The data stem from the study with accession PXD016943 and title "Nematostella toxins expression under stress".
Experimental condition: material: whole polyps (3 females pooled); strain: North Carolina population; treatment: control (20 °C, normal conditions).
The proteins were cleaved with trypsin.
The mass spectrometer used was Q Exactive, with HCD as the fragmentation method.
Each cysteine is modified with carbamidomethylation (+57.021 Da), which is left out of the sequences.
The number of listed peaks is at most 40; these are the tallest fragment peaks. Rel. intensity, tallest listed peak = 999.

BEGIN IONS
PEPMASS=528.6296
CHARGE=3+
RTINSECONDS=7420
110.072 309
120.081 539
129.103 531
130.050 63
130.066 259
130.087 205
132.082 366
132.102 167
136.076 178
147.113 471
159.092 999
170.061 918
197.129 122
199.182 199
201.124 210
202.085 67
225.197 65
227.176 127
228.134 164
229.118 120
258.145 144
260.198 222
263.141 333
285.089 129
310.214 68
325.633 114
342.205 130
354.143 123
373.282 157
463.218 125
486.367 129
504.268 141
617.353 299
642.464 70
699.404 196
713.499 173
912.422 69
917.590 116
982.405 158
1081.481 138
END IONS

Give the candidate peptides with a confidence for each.
1. WDLDHGFAGVILIK	confident

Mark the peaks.
imm(H): 110.072
imm(F): 120.081
y1-H2O: 129.103
y1-NH3: 130.087
y1: 147.113
imm(W): 159.092
int. AGV: 228.134
y2: 260.198
y3: 373.282
y4: 486.367
y6: 642.464
y13++: 699.404
y7: 713.499
y9: 917.590

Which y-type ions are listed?
y1, y2, y3, y4, y6, y7, y9 and y13.